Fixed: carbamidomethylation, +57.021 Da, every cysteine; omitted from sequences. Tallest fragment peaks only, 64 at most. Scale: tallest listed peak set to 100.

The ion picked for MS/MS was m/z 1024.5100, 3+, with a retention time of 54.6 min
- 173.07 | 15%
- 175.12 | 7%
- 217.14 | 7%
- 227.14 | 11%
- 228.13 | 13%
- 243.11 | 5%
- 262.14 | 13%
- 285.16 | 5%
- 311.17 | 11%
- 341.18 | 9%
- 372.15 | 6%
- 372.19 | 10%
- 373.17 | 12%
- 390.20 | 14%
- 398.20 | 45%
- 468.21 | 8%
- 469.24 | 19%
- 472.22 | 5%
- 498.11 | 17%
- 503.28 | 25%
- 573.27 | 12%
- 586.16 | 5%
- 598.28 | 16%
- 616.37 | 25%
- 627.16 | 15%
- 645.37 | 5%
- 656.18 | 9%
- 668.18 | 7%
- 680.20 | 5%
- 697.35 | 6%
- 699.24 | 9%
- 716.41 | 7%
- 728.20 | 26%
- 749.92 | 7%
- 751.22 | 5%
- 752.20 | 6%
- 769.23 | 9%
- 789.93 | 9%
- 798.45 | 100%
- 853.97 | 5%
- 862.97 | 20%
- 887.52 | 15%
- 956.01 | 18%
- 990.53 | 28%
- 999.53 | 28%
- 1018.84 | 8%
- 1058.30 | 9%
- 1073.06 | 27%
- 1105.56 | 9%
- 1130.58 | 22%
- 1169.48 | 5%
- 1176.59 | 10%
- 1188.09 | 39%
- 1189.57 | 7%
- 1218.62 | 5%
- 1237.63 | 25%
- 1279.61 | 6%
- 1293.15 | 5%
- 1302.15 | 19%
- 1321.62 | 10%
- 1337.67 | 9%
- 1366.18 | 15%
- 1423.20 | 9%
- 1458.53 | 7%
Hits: {"[+42.0106]-ALNGAEVDDFSWEPPTEAETKVLQARR": 0.99}
Modifications: acetylation on the N-terminus | Formula: C134H207N37O46 | Theoretical neutral mass: 3070.4996 Da | Intensity explained: 59% | Organism: Homo sapiens
Annotated peaks: y1 +R (175.12); y13^2+ (749.92); y14^2+ +P (798.45); y15^2+ +E (862.97); y16^2+ +W (956.01); y17^2+ +S (999.53); y18^2+ +F (1073.06); y19^2+ +D (1130.58); y20^2+ +D (1188.09); y21^2+ +V (1237.63); y22^2+ +E (1302.15); y23^2+ +A (1337.67); y24^2+ +G (1366.18); y25^2+ +N (1423.20); b2 +[+42.0106]-AL (227.14); b3 +N (341.18); b4 +G (398.20); b5 +A (469.24); b6 +E (598.28); b7 +V (697.35); y14-NH3^2+ (789.93); y15-H2O^2+ (853.97); y17-H2O^2+ (990.53); y22-H2O^2+ (1293.15); precursor-NH3^3+ (1018.84); int(LN) (228.13); int(NGA) (243.11); int(LNG) (285.16); int(NGAE) (372.15)

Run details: The sample was prepared from Homo sapiens. Proteins were proteolysed with trypsin. Fragmentation | HCD.